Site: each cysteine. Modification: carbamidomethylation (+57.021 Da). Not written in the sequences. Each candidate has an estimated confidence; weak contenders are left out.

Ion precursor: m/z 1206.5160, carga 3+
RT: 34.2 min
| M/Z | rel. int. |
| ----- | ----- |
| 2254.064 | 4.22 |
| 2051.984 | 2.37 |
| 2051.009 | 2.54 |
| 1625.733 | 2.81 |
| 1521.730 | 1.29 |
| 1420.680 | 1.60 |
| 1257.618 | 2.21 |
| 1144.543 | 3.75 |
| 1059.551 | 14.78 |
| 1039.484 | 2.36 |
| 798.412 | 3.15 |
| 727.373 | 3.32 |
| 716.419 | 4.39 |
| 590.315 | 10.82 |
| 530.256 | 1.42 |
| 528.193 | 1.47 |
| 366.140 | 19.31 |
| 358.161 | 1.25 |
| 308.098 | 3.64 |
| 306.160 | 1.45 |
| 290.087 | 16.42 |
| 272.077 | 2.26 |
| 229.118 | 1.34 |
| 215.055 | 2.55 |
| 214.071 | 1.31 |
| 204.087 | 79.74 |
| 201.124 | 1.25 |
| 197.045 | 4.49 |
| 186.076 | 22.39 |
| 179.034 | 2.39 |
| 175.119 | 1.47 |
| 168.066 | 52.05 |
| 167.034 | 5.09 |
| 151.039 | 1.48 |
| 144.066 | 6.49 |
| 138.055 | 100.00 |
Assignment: SSLN[Glycan:HexNAc3Hex4NeuGc1]QTYICSVAHPASSTK selected as M+2 (confidence 90%)
Mods: an N-glycan of composition HexNAc3Hex4NeuGc1 on N4 | Calculated mass: 3614.5187 Da | Explained intensity: 87% | Cleavages seen: 7 of 18 | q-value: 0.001 | Protein: Immunoglobulin heavy constant mu (IGHM, H9GZQ9) | Taxon: Equus caballus
Assignments:
- HexNAc fragment oxonium, 138.055
- HexNAc fragment oxonium, 144.066
- HexNAc-2H2O oxonium, 168.066
- HexNAc-H2O oxonium, 186.076
- internal SL, 201.124
- HexNAc oxonium, 204.087
- NeuGc-H2O oxonium, 290.087
- NeuGc oxonium, 308.098
- HexHexNAc oxonium, 366.140
- Hex2HexNAc oxonium, 528.193
- b5, 530.256
- y6, 590.315
- y7, 727.373
- y8, 798.412
- y11, 1144.543
- y12, 1257.618
- y13, 1420.680
- y14, 1521.730
- Y0, 2051.009
- Y1, 2254.064

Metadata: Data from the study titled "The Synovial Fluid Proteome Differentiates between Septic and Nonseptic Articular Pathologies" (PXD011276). Origin (species): Equus caballus. Conditions of this sample: material: synovial fluid; health: osteoarthritis; extract: ProteoMiner low-abundance protein enrichment, on-bead tryptic digest. enzyme=trypsin. Analysis was carried out on Q Exactive.